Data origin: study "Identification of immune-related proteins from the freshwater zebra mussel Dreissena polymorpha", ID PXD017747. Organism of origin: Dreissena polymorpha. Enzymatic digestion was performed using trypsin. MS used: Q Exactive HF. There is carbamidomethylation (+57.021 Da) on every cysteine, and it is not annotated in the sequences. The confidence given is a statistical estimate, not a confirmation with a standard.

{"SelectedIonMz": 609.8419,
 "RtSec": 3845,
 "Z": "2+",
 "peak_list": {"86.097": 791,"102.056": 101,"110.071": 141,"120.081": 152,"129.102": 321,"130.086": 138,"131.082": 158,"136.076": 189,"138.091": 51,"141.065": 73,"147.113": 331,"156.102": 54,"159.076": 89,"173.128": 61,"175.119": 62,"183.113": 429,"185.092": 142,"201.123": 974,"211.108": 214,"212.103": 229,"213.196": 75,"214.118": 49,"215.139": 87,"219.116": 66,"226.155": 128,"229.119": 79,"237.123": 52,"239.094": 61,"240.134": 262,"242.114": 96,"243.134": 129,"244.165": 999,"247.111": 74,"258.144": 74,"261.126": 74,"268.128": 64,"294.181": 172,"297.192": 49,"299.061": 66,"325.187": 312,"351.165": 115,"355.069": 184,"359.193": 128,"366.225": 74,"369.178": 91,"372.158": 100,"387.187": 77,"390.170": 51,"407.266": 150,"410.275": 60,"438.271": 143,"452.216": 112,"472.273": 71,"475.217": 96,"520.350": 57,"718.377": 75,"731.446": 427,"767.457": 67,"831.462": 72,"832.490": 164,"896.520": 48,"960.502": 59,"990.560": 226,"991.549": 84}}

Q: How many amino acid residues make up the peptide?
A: Length: 11 residues.

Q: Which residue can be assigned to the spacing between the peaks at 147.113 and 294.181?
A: The gap equals 147.068 and corresponds to phenylalanine (F), which has a residue mass of 147.068.

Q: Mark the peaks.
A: y1 at 147.113, y2 at 294.181, y3 at 407.266, y4 at 520.350, y6 at 731.446, y6^2 at 366.225, y7 at 832.490, y9 at 990.560, b2 at 229.119, b4 at 387.187, y1-H2O at 129.102, y1-NH3 at 130.086, b2-H2O at 211.108, b3-H2O at 268.128, b4-H2O at 369.178, a1 at 102.056, a2 at 201.123, a3 at 258.144, GT-CO internal at 131.082, GT-H2O internal at 141.065, GT internal at 159.076, PN internal at 212.103, PNI internal at 325.187, PNIL internal at 438.271, L/I immonium at 86.097, F immonium at 120.081

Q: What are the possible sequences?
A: EVGTTPNILFK [high]
Probable second peptide in the scan: GSLEIM(ox)VLDPK/2 at m/z 609.33, with y2 at 244.165, y3 at 359.193, y4 at 472.273, y6 at 718.377, y7 at 831.462, y8 at 960.502